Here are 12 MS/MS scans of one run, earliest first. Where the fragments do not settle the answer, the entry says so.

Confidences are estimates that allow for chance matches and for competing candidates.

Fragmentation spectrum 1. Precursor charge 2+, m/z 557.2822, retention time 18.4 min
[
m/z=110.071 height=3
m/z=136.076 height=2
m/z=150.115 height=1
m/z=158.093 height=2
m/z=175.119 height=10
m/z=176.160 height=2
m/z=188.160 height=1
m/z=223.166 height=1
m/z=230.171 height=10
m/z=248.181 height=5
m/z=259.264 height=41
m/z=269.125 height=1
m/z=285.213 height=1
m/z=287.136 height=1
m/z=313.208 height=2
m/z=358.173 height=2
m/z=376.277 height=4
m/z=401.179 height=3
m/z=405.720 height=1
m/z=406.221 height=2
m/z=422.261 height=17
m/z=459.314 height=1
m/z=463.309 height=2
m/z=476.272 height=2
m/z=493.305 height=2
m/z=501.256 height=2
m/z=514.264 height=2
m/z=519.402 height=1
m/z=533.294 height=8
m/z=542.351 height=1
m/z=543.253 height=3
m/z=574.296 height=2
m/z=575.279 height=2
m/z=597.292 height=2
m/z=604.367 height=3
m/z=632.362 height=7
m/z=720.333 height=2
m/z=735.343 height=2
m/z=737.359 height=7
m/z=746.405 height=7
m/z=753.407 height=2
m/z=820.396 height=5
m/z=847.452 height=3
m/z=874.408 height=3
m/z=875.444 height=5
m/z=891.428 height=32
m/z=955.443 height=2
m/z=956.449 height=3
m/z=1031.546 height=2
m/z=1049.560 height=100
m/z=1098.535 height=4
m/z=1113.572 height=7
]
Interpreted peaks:
imm(Y)	136.08
y1-NH3	158.09
y1	175.12
intact tag	230.17
y2-NH3	287.14
y3-NH3	401.18
b2-CH4SO	476.27
b3-CH4SO	533.29
y5	574.30
b3	597.29
b4-CH4SO	632.36
y6-NH3	720.33
y6	737.36
b5-CH4SO	746.41
b6-CH4SO	875.44
Candidates: {"(+229.16)-M(+15.99)YGVNER": "favoured, 80%"}

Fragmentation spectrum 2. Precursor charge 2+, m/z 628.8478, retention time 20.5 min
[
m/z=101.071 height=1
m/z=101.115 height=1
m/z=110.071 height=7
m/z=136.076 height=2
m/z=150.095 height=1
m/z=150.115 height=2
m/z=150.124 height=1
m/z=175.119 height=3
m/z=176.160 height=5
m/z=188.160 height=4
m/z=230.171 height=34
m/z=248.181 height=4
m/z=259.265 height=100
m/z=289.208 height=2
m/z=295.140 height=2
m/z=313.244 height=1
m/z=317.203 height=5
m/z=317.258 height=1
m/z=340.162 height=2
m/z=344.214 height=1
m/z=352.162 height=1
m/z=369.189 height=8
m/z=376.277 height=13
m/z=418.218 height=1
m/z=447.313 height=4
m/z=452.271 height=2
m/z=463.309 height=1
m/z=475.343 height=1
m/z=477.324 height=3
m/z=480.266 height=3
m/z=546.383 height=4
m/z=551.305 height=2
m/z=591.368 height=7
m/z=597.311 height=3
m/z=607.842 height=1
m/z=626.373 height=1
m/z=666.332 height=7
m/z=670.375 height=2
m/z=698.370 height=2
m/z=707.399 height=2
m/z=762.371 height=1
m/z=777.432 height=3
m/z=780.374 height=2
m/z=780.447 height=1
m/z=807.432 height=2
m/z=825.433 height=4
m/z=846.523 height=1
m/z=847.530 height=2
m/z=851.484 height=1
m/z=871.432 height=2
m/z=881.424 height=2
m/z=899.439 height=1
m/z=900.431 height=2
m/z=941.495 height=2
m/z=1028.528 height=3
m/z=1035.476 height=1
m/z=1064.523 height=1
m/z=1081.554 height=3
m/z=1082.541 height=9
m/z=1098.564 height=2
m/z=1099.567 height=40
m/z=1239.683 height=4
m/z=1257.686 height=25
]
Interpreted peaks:
imm(Y)	136.08
intact tag	230.17
a1	289.21
b1	317.20
y1	376.28
a2	452.27
y2	477.32
b2	480.27
b3	551.31
y3	591.37
b4	666.33
b5-H2O	762.37
y5	777.43
b5	780.37
b6	881.42
Candidates: {"(+229.16)-SYADNTK(+229.16)": "secure, 99%"}
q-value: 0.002

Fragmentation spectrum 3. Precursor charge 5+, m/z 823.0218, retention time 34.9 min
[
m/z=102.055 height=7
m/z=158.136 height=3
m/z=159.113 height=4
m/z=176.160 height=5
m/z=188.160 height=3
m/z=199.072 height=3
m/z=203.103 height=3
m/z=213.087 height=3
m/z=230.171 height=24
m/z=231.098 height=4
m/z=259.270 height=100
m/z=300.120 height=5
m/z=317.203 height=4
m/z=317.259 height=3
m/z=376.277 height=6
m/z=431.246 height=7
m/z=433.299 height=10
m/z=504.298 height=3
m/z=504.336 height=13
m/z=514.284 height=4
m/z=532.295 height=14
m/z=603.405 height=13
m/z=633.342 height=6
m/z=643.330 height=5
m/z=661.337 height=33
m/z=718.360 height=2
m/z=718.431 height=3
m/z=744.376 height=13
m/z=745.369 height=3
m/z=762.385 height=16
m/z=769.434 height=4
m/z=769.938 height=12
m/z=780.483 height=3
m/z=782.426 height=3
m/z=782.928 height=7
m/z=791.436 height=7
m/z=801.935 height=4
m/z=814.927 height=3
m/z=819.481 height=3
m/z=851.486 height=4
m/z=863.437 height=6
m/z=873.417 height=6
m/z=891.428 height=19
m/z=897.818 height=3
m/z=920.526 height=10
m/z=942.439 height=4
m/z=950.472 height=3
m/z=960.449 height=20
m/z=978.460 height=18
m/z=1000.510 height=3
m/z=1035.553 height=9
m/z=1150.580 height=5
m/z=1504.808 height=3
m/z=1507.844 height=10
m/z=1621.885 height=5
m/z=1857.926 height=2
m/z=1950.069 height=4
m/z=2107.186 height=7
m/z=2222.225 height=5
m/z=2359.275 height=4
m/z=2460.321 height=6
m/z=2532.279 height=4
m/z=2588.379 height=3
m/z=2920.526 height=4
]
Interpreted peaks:
imm(E)	102.06
TT internal	203.10
TE-H2O internal	213.09
intact tag	230.17
TE internal	231.10
b1	317.20
y1	376.28
b2	431.25
y2	433.30
a3	504.30
y3	504.34
b3-H2O	514.28
b3	532.30
y4	603.41
a4	633.34
b4-H2O	643.33
b4	661.34
y5	718.43
b5-H2O	744.38
b5	762.39
y6	819.48
a6	863.44
b6-H2O	873.42
b6	891.43
y7	920.53
a7	950.47
b7-H2O	960.45
b7	978.46
y8	1035.55
y9	1150.58
y10	1507.84
y11	1621.89
y14	2222.23
y15	2359.28
y16	2460.32
y17	2588.38
Candidates: {"(+229.16)-SNTETESVNTETQTHNK(+229.16)ENK(+229.16)N(+0.98)DTTDVAGK(+229.16) isolated at M+1": "outside chance, 35%", "(+229.16)-SNTETESVN(+0.98)TETQTHNK(+229.16)ENK(+229.16)N(+0.98)DTTDVAGK(+229.16)": "outside chance, 30%", "(+229.16)-SNTETESVNTETQTHN(+0.98)K(+229.16)ENK(+229.16)N(+0.98)DTTDVAGK(+229.16)": "outside chance, 10%", "(+229.16)-SNTETESVNTETQ(+0.98)THNK(+229.16)ENK(+229.16)N(+0.98)DTTDVAGK(+229.16)": "outside chance, 10%"}

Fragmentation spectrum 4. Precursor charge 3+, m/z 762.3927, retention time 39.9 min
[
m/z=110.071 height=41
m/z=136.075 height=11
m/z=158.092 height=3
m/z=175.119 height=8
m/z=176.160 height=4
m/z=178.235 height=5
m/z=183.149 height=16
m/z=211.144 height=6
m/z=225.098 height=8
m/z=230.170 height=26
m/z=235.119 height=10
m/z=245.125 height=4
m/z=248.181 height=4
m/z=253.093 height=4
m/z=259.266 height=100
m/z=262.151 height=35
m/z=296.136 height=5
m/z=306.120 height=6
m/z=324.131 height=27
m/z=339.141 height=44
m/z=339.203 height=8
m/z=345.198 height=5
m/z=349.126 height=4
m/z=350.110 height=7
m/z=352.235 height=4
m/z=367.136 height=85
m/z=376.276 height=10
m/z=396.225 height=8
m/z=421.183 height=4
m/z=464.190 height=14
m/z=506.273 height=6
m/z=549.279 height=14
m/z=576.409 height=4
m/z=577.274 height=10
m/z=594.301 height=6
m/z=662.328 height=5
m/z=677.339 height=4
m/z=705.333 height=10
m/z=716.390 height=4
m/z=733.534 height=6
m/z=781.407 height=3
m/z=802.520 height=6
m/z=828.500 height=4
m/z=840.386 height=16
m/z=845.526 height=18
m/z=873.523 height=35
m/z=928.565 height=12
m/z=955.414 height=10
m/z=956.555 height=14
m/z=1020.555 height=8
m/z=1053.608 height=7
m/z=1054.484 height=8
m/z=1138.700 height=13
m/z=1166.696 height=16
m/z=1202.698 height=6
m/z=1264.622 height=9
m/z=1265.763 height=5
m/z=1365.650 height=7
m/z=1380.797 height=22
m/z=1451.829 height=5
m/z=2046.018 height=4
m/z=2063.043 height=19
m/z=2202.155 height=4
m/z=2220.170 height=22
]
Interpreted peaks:
imm(Y)	136.08
y1-NH3	158.09
y1	175.12
intact tag	230.17
y2-NH3	245.13
y2	262.15
b1	345.20
a4	845.53
b4	873.52
y8	955.41
b5-CH4SO	956.56
b5	1020.56
b6-CH4SO	1053.61
y9	1054.48
b7-CH4SO	1166.70
y11	1264.62
b8-CH4SO	1265.76
Candidates: {"(+229.16)-DK(+229.16)GNM(+15.99)PLVNAQ(+0.98)TYDSR isolated at M+1": "favoured, 75%"}

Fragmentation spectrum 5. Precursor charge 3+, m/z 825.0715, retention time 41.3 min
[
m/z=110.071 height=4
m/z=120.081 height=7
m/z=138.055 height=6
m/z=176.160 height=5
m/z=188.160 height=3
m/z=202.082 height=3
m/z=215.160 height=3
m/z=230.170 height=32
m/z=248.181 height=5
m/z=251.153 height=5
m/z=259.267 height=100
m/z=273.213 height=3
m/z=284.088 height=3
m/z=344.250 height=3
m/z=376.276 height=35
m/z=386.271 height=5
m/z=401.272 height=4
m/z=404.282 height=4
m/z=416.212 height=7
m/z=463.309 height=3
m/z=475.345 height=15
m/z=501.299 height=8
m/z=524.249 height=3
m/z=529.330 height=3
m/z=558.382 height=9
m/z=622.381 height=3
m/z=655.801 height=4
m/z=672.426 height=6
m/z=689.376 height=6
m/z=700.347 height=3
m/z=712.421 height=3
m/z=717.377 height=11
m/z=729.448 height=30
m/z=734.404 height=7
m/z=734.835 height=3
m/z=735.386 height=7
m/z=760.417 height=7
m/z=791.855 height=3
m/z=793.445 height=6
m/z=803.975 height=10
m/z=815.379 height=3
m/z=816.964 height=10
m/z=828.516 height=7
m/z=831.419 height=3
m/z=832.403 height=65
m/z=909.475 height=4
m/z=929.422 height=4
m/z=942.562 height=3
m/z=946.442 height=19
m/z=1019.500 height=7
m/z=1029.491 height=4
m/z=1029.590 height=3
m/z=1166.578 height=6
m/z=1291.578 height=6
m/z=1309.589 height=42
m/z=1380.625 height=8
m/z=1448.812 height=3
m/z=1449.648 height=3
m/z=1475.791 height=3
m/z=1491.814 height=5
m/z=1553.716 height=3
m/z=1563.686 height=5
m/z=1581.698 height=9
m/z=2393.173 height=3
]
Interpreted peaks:
imm(F)	120.08
intact tag	230.17
b2++	251.15
y1	376.28
b1	386.27
b5++	416.21
y2	475.35
b2	501.30
b7++	524.25
y3-CH4SO	558.38
y3	622.38
y4-CH4SO	672.43
a4	689.38
b4-NH3	700.35
b4	717.38
y5-CH4SO	729.45
y5	793.45
y6-CH4SO	828.52
b5	831.42
b6-NH3	929.42
y7-CH4SO	942.56
b6	946.44
y8-CH4SO	1029.59
b9-H2O	1291.58
b9	1309.59
b10	1380.63
b11-H2O	1449.65
b12-H2O	1563.69
b12	1581.70
Candidates: {"(+229.16)-RN(+0.98)SENN(+0.98)TFDASNVGNM(+15.99)VK(+229.16)": "favoured, 65%", "(+229.16)-RN(+0.98)SEN(+0.98)NTFDASNVGNM(+15.99)VK(+229.16)": "outside chance, 35%"}

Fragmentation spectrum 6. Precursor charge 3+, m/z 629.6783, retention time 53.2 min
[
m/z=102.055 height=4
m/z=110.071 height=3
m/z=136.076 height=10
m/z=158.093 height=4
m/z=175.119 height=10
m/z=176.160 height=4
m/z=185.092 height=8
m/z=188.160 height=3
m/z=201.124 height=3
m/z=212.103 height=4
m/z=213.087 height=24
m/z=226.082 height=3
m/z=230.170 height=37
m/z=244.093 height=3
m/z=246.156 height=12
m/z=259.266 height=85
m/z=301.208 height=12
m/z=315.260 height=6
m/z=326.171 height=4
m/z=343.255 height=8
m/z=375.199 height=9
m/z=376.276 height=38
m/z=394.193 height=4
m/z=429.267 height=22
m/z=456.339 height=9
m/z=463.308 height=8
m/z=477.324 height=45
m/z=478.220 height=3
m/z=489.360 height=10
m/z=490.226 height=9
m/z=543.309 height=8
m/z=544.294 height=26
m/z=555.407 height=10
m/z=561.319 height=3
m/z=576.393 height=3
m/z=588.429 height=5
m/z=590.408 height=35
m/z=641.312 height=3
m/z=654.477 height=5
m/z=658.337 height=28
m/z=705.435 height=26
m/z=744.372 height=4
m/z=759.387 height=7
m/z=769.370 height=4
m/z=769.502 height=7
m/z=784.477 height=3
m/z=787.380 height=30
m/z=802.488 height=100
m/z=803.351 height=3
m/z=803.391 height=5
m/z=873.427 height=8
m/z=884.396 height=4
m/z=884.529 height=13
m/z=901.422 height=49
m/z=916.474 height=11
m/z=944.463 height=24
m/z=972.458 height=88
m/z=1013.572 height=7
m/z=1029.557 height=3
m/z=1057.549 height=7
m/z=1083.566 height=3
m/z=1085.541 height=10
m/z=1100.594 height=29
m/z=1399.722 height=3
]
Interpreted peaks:
imm(E)	102.06
PD-CO internal	185.09
PD internal	213.09
intact tag	230.17
QN(+0.98) internal	244.09
b1	301.21
LPD internal	326.17
y1	376.28
b2	429.27
y2	477.32
b3	544.29
y3	590.41
b4-NH3	641.31
b4	658.34
y4	705.44
a5	759.39
b5-H2O	769.37
y5-H2O	784.48
b5	787.38
y5	802.49
a6	873.43
b6-NH3	884.40
b6	901.42
a7	944.46
b7	972.46
a8	1057.55
b8	1085.54
Candidates: {"(+229.16)-AQN(+0.98)NENALPDITK(+229.16)": "favoured, 65%", "(+229.16)-AQNN(+0.98)ENALPDITK(+229.16)": "outside chance, 30%"}

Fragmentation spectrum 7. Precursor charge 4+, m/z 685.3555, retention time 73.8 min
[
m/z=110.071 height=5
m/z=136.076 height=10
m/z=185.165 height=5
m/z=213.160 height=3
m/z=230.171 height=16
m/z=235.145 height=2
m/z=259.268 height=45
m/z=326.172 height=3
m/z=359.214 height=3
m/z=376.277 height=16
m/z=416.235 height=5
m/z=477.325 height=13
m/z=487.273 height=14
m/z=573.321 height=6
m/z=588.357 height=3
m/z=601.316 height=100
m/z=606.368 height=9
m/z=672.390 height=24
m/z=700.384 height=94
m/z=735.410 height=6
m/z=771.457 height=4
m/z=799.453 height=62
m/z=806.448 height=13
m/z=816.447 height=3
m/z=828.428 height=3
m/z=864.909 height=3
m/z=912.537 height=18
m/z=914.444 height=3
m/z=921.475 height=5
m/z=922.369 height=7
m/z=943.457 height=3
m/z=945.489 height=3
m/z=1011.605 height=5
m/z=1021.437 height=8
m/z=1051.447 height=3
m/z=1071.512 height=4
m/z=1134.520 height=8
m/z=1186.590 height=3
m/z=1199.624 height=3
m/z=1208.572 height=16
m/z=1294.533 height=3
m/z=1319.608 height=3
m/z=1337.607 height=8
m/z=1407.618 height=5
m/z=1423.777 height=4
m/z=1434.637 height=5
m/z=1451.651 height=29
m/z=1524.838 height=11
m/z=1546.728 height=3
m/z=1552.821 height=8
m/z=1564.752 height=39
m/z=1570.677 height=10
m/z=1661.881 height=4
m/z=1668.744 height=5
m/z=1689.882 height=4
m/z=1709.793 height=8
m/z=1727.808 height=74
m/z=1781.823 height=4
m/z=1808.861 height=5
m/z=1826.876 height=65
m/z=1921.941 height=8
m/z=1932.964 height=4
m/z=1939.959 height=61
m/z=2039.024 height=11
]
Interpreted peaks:
imm(H)	110.07
imm(Y)	136.08
VI-CO internal	185.17
VI internal	213.16
intact tag	230.17
b1	359.21
y1	376.28
b2	416.24
y2	477.33
b3	487.27
a4	573.32
y3-H2O	588.36
b4	601.32
y3	606.37
a5	672.39
b5	700.38
y4	735.41
a6	771.46
b6	799.45
y5	806.45
b7	912.54
y6	921.48
b8	1011.61
y8	1186.59
y9-H2O	1319.61
y9	1337.61
y10-NH3	1434.64
y10	1451.65
y11-H2O	1546.73
b12	1552.82
y11	1564.75
a13	1661.88
b13	1689.88
y12-H2O	1709.79
y12	1727.81
y13-H2O	1808.86
y13	1826.88
y14-H2O	1921.94
b15	1932.96
y14	1939.96
y15	2039.02
Candidates: {"(+229.16)-EGANVVIVYLNEHQDAEETK(+229.16) plus a sodium ion in place of a proton (+21.982 Da), site not determined": "probable, 90%"}

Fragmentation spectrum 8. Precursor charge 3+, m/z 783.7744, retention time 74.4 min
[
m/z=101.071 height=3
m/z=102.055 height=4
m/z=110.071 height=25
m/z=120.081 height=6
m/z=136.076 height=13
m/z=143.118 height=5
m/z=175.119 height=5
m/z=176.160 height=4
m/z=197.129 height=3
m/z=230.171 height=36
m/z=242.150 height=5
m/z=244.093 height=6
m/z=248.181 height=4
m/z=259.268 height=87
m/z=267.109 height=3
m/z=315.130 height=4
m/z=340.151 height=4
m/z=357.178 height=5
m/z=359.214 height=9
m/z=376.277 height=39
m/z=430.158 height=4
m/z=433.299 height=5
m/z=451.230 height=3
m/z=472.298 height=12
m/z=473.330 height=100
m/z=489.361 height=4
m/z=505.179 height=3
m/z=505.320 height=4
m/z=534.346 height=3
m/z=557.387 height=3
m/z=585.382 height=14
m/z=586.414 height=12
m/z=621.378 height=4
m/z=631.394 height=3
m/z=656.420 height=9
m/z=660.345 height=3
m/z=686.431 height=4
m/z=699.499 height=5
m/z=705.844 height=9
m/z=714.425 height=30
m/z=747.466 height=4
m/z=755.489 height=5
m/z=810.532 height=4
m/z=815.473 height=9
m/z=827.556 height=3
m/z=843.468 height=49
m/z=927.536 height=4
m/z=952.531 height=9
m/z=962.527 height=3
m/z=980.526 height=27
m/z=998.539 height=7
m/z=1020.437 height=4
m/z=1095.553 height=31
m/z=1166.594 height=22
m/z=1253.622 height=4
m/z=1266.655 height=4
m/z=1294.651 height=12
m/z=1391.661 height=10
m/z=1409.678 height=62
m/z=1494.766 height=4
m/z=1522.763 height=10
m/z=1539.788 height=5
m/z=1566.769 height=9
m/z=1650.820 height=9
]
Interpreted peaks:
imm(Q)	101.07
imm(E)	102.06
imm(H)	110.07
intact tag	230.17
IQ internal	242.15
QD internal	244.09
EH internal	267.11
N(+0.98)AQ internal	315.13
QDI internal	357.18
b1	359.21
y1	376.28
N(+0.98)AQD internal	430.16
b2	472.30
y2	473.33
a3	557.39
b3	585.38
y3	586.41
a4	686.43
y4	699.50
b4	714.43
y5-NH3	810.53
a5	815.47
y5	827.56
b5	843.47
a6	952.53
b6	980.53
b7	1095.55
b8	1166.59
a9	1266.66
b9	1294.65
b10-H2O	1391.66
b10	1409.68
a11	1494.77
b11	1522.76
b12	1650.82
Candidates: {"(+229.16)-ELLEEHN(+0.98)AQDIQIIPK(+229.16)": "secure, 99%"}
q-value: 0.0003

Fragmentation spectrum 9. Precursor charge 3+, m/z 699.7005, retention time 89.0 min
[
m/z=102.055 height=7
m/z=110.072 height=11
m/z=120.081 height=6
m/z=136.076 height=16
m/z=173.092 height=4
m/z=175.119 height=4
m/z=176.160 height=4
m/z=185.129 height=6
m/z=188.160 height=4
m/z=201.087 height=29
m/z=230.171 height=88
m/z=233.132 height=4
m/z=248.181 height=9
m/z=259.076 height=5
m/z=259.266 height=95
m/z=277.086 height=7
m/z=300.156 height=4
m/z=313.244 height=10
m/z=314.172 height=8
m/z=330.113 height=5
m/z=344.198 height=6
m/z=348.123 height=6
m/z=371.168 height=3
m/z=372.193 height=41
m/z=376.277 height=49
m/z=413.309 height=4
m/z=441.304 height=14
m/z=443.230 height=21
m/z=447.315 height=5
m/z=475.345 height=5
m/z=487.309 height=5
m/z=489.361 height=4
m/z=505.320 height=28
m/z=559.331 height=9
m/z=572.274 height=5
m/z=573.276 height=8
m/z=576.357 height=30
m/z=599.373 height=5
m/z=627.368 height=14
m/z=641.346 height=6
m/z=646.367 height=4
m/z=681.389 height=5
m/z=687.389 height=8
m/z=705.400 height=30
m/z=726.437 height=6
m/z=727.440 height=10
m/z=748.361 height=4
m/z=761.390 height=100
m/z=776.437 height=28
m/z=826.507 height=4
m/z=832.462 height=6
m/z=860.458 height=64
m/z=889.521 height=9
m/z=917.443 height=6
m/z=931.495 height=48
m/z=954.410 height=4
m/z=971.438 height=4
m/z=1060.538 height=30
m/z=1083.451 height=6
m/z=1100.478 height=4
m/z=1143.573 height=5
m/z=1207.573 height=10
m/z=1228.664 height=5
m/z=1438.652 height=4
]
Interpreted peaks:
imm(E)	102.06
AE-CO internal	173.09
LA internal	185.13
AE internal	201.09
intact tag	230.17
EM(+15.99)-H2O internal	259.08
EM(+15.99) internal	277.09
VAE internal	300.16
LAE internal	314.17
AEM(+15.99)-H2O internal	330.11
y4-H2O++	344.20
AEM(+15.99) internal	348.12
y1	376.28
y2-H2O	487.31
y2	505.32
b3	559.33
y3	576.36
b4	646.37
y4-H2O	687.39
y4	705.40
b5	761.39
y5	776.44
a6	832.46
b6	860.46
y6	889.52
b7	931.50
b8	1060.54
b9-CH4SO	1143.57
b9	1207.57
Candidates: {"(+229.16)-ESLSDVAEM(+15.99)LAEAEK(+229.16) isolated at M+1": "secure, 99%"}
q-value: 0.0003

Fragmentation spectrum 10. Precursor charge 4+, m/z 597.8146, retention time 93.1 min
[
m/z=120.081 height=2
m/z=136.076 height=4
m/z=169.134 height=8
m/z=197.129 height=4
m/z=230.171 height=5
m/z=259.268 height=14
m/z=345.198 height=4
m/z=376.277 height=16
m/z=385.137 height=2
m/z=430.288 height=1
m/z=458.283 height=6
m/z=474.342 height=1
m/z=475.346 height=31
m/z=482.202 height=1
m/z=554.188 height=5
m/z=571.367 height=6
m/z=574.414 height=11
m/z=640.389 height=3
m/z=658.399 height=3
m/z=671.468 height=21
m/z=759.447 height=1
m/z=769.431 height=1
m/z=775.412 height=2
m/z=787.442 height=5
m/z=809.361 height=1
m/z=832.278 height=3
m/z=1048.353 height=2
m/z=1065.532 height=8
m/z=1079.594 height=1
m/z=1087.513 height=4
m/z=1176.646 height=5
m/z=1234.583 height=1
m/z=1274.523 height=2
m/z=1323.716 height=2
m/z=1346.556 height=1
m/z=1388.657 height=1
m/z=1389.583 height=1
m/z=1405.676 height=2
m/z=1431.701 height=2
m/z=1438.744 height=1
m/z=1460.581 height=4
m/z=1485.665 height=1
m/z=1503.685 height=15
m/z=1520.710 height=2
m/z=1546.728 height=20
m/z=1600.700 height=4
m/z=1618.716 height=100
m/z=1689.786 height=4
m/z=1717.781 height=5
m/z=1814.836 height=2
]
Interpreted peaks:
imm(F)	120.08
imm(Y)	136.08
VP-CO internal	169.13
VP internal	197.13
intact tag	230.17
b1	345.20
y1	376.28
a2	430.29
b2	458.28
y2	475.35
b3	571.37
y3	574.41
b4-H2O	640.39
b4	658.40
y4	671.47
a5	759.45
b5-H2O	769.43
b5	787.44
b7	1065.53
y8	1079.59
y9	1176.65
y10	1323.72
y11	1438.74
b11-H2O	1485.67
b11	1503.69
b12-H2O	1600.70
b12	1618.72
a13	1689.79
b13	1717.78
b14	1814.84
Candidates: {"(+229.16)-DLLSEYDFPGDDVPVVK(+229.16) and a sodium ion in place of a proton (+21.982 Da), position not fixed by the fragments": "probable, 90%"}

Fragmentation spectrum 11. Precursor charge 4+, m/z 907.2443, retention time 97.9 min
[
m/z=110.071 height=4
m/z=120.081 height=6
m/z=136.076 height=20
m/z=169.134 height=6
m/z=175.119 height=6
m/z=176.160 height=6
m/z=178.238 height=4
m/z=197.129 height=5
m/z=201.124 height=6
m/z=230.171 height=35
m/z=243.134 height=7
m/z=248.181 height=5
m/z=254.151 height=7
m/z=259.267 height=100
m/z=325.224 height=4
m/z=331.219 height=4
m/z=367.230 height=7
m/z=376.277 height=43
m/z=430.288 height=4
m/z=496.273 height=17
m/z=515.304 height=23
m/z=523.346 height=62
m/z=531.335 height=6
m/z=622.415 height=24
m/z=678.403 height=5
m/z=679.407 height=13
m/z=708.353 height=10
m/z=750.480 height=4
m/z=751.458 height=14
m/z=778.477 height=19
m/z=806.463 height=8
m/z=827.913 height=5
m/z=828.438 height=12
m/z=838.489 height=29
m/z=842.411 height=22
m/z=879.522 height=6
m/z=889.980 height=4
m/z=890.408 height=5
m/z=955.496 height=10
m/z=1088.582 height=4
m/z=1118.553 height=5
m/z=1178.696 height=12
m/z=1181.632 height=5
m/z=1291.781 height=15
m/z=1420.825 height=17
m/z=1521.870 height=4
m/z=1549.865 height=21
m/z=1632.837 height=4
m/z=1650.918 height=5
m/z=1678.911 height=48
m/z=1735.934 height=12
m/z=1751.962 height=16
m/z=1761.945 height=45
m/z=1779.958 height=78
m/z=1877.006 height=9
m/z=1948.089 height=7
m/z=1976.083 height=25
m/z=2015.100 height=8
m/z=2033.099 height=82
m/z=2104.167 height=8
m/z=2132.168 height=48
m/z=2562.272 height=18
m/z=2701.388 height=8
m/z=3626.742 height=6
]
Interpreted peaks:
imm(H)	110.07
imm(F)	120.08
PV-CO internal	169.13
PV internal	197.13
LS internal	201.12
intact tag	230.17
IE internal	243.13
PVG internal	254.15
b1	367.23
y1	376.28
b2	496.27
y2	523.35
y3	622.42
b4	708.35
y4	751.46
y5	838.49
b6	1178.70
y8	1181.63
b7	1291.78
b8	1420.83
a9	1521.87
b9	1549.87
a10	1650.92
b10	1678.91
a11	1751.96
b11-H2O	1761.95
b11	1779.96
b12	1877.01
a13	1948.09
b13	1976.08
b14-H2O	2015.10
b14	2033.10
a15	2104.17
b15	2132.17
Candidates: {"(+229.16)-HEPDLK(+229.16)IEEQ(+0.98)TPVGVLEADDLSEVFK(+229.16)": "secure, 98%"}
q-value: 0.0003

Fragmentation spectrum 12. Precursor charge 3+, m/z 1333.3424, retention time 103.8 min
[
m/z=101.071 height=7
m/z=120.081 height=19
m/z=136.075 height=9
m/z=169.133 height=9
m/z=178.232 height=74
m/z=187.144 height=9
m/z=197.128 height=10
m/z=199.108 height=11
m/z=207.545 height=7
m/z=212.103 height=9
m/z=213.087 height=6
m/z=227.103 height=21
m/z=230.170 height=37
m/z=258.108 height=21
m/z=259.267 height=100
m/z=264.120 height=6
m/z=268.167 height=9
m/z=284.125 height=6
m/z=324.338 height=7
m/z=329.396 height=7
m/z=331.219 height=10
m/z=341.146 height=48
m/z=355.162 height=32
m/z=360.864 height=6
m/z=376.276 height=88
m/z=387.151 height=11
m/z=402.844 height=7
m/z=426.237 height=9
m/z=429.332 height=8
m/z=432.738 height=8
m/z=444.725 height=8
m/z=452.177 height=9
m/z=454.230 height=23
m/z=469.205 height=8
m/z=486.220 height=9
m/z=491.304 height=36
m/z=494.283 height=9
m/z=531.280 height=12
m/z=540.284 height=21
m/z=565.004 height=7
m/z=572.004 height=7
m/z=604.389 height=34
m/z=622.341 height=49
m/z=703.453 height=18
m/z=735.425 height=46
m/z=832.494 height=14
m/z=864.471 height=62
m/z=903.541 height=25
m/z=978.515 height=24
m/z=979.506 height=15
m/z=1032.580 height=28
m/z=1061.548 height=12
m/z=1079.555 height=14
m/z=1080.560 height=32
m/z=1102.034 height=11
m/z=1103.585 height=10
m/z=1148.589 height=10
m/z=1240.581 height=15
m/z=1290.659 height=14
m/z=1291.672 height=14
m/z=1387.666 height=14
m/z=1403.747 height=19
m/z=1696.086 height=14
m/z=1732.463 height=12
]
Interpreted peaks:
imm(Q)	101.07
imm(F)	120.08
imm(Y)	136.08
PE-CO internal	199.11
NP internal	212.10
PD internal	213.09
PE internal	227.10
intact tag	230.17
EQ internal	258.11
b1	331.22
NPE internal	341.15
PEQ internal	355.16
y1	376.28
TINP internal	426.24
INPE internal	454.23
NPEQ internal	469.21
y2	491.30
b2	494.28
y3	604.39
b3	622.34
y4	703.45
b4	735.43
y5	832.49
b5	864.47
y6	903.54
b6	978.52
y7	1032.58
b7-H2O	1061.55
b7	1079.56
b7 isotope	1080.56
y9	1290.66
y9 isotope	1291.67
y10	1403.75
Candidates: {"(+229.16)-TYQLENTC(+57.02)FATINPEQPDQLLEEEAEVIDK(+229.16) isolated at M+2": "probable, 95%"}
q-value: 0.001

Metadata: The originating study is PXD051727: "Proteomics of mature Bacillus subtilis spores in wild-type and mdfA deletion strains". The sample comes from Bacillus subtilis PY79. Cleaved with trypsin. Mass spectrometer: Orbitrap Fusion.